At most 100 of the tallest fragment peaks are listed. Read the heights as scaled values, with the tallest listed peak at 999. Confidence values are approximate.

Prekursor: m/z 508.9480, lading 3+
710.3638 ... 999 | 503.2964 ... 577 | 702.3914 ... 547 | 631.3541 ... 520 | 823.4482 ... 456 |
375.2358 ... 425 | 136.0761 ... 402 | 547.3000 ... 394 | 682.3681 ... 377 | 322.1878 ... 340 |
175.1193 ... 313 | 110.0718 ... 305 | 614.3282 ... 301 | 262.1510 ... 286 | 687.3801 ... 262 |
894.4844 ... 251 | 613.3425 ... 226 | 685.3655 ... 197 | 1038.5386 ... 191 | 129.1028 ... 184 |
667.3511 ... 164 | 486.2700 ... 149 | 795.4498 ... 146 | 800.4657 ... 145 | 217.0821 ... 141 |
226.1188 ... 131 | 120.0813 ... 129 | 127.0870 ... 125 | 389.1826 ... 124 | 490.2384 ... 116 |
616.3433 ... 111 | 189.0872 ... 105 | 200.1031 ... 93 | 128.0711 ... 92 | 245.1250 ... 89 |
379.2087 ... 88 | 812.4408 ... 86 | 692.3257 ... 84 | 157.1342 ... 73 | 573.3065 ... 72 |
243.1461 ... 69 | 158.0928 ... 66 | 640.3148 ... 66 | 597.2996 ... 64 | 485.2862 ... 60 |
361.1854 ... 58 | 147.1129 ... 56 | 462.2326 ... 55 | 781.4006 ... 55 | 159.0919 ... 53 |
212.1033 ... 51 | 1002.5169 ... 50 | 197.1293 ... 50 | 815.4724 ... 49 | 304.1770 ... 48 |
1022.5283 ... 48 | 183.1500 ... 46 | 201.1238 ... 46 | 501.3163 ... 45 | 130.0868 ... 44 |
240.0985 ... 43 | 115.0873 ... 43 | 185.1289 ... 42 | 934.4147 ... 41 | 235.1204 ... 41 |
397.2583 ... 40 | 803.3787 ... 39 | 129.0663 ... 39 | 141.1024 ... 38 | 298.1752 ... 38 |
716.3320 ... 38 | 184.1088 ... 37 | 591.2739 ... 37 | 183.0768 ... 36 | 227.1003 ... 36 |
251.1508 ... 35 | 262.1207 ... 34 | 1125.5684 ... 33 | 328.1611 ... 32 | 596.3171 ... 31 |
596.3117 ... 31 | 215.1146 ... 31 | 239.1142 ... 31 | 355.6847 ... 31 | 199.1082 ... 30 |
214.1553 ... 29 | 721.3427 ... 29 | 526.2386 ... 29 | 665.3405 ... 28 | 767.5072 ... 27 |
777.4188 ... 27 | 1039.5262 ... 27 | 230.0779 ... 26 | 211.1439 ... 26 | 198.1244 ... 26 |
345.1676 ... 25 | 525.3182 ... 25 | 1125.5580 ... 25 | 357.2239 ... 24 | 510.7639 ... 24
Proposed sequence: AIHPQYLAQQISR
Chance of being right: 99%
Modified residues: none | Molecular formula: C68H109N21O19 | Precursor error: +0.9 ppm | Matched intensity: 70% | Bond coverage: 10 of 12 | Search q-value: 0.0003 | Source protein: Pyruvate dehydrogenase [ubiquinone] (poxB, A0A7H8UIT5) | Residues: 356-368 | Stretches of unproven order: A1-I2, P4-Q5
Fragment matches: 110.07: H immonium, 136.08: Y immonium, 157.13: a2, 158.09: y1-NH3, 175.12: y1, 185.13: b2, 198.12: internal PQ-CO, 200.10: internal AQ, 201.12: internal IS, 226.12: internal PQ, 235.12: internal HP, 243.15: y4-H2O++, 245.13: y2-NH3, 251.15: internal IH, 262.15: y2, 304.18: b3-H2O, 322.19: b3, 328.16: internal AQQ, 355.68: b6++, 357.22: y3-H2O, 375.24: y3, 389.18: internal PQY, 485.29: y4-H2O, 486.27: y4-NH3, 503.30: y4, 526.24: internal HPQY, 547.30: b5, 573.31: internal PQYLA, 613.34: y5-H2O, 614.33: y5-NH3, 631.35: y5, 667.35: b12-NH3++, 682.37: a6, 685.37: y6-NH3, 702.39: y6, 710.36: b6, 795.45: a7, 815.47: y7, 823.45: b7, 894.48: b8

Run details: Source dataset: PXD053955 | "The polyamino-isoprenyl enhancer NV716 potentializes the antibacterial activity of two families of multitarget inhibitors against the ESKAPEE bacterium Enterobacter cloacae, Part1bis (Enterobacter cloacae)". Sampled organism(s): Enterobacter cloacae. Sample details: strain: ATCC 23355; material: cell lysate; extract: streptavidin enrichment of click-labelled proteins. The enzyme used for digestion was trypsin. The mass spectrometer used for acquisition was Q Exactive Plus. Fragments with a clear isotope pattern were recalculated as singly charged ions.